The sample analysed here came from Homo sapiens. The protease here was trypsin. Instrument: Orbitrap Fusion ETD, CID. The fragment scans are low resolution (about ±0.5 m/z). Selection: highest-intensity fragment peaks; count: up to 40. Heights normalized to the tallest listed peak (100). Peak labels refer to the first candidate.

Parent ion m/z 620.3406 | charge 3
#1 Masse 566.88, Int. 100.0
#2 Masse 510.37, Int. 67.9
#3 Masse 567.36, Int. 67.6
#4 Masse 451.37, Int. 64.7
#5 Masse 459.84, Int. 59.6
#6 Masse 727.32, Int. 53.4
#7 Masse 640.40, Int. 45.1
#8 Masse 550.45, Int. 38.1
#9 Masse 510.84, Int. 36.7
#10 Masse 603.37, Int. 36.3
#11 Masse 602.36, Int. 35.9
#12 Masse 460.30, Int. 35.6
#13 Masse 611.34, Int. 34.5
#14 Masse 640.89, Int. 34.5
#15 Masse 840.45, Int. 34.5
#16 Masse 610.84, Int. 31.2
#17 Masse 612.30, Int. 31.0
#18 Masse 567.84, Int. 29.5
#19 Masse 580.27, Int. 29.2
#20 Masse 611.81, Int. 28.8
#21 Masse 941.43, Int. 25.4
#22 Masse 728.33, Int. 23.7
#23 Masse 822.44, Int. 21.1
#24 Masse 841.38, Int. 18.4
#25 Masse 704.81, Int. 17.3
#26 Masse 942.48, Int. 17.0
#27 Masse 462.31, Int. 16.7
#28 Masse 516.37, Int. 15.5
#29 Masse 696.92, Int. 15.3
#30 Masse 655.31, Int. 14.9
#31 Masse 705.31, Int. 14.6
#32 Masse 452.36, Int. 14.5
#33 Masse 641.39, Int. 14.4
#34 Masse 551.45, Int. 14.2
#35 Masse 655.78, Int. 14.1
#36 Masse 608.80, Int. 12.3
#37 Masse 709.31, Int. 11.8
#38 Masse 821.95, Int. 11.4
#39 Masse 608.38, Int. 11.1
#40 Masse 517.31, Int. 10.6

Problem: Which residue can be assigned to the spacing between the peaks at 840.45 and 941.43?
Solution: The step is 100.98; threonine (T) has residue mass 101.05 and matches it.

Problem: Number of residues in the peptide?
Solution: 14 residues in total.

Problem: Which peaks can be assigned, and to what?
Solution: 451.37 = y_1 +K[iTRAQ8plex] | 550.45 = y_2 +V | 459.84 = y_6(2+) | 510.37 = y_7(2+) +T | 566.88 = y_8(2+) +I | 640.40 = y_9(2+) +F | 696.92 = y_10(2+) +L | 821.95 = y_12(2+) +SY | 580.27 = b_5 | 727.32 = b_6 +F | 840.45 = b_7 +I | 941.43 = b_8 +T | 655.31 = b_12(2+) | 704.81 = b_13(2+) +V | 709.31 = b_6-H2O | 462.31 = b_8-H2O(2+) | 452.36 = y_1 13C | 551.45 = y_2 13C | 728.33 = b_6 13C | 841.38 = b_7 13C | 942.48 = b_8 13C

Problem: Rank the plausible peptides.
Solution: DTSYLFITGPDVVK[iTRAQ8plex] 99%

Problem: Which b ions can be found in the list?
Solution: b5, b6, b7, b8, b12 and b13.

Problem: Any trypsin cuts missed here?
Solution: None present.

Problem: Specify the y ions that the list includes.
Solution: y1, y2, y6, y7, y8, y9, y10 and y12.

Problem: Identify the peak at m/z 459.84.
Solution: Ion y_6(2+) is the peak at m/z 459.84: the last 6 residues (GPDVVK), charge 2+.